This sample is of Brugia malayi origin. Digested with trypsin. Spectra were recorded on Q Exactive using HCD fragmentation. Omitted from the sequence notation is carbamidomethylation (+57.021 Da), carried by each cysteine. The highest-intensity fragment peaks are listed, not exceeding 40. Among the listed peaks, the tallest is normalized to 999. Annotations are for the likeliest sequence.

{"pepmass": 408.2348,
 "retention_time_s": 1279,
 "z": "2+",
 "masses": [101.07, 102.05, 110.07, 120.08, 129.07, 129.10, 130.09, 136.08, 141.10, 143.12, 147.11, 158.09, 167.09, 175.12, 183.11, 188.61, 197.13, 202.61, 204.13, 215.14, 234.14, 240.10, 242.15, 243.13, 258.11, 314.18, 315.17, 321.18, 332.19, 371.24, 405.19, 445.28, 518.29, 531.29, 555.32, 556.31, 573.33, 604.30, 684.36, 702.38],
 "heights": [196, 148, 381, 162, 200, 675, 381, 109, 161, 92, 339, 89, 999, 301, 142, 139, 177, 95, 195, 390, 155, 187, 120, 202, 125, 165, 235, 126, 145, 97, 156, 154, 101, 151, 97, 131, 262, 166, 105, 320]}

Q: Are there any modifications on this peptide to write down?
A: No, none.

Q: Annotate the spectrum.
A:
  147.11 y1
  204.13 y2
  332.19 y3
  445.28 y4
  573.33 y5
  702.38 y6
  243.13 b2
  129.10 y1-H2O
  130.09 y1-NH3
  314.18 y3-H2O
  315.17 y3-NH3
  556.31 y5-NH3
  684.36 y6-H2O
  215.14 a2
  101.07 imm. Q
  102.05 imm. E

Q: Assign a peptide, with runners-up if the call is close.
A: IEQLQGK
ID confidence: 99%
Other contenders: nothing close

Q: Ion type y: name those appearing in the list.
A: y1, y2, y3, y4, y5 and y6.

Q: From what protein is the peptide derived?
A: V-type proton ATPase subunit H (bma-vha-15, A0A0K0JKD9), residues 416 to 422.